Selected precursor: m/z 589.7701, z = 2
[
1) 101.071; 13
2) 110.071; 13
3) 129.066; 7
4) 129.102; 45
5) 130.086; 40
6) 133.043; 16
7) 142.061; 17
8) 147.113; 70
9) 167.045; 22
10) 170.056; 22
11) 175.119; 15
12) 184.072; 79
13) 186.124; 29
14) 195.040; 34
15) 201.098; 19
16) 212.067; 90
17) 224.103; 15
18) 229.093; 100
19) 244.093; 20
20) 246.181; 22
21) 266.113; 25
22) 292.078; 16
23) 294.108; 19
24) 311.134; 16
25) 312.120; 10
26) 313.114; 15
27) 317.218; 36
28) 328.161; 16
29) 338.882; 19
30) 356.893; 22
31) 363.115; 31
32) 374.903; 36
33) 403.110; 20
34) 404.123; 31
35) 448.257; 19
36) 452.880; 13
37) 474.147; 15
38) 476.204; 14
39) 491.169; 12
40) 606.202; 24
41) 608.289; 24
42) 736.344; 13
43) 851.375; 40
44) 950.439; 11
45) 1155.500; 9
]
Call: NNVDQC[+57.0215]MAVK (99%)
PTMs: carbamidomethylation on C6
Theoretical neutral mass: 1177.5220 Da
Precursor error: +3.1 ppm
Bond coverage: 8 of 9
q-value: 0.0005
Source protein: Prolactin-induced protein (Sval2, Q99N74)
Position in protein: 59-68
Taxon: Rattus norvegicus
Neutral mass: 1177.526 Da
Order not shown by the fragments: none
Explained peaks:
m/z 101.071: Imm-Q
m/z 129.102: y1-H2O
m/z 130.086: y1-NH3
m/z 133.043: Imm-C(cam)
m/z 147.113: y1
m/z 201.098: a2
m/z 212.067: b2-NH3
m/z 229.093: b2
m/z 244.093: internal-DQ
m/z 246.181: y2
m/z 292.078: internal-C[+57.0215]M
m/z 311.134: b3-NH3
m/z 317.218: y3
m/z 328.161: b3
m/z 363.115: internal-C[+57.0215]MA
m/z 404.123: internal-DQC[+57.0215]
m/z 448.257: y4
m/z 608.289: y5
m/z 736.344: y6
m/z 851.375: y7
m/z 950.439: y8

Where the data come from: Sample species: Rattus norvegicus. Scent marks, urine or clitoral gland extracts diluted in 25 mM ammonium bicarbonate, in-solution trypsin digestion; nanoLC C18 (50 cm) 3-40% acetonitrile gradient, Q Exactive or Q Exactive HF, DDA top-10 HCD, label-free quantification. Recorded for this sample: method: nanoLC-MS/MS, data-dependent acquisition, label-free. The enzyme used for digestion was trypsin.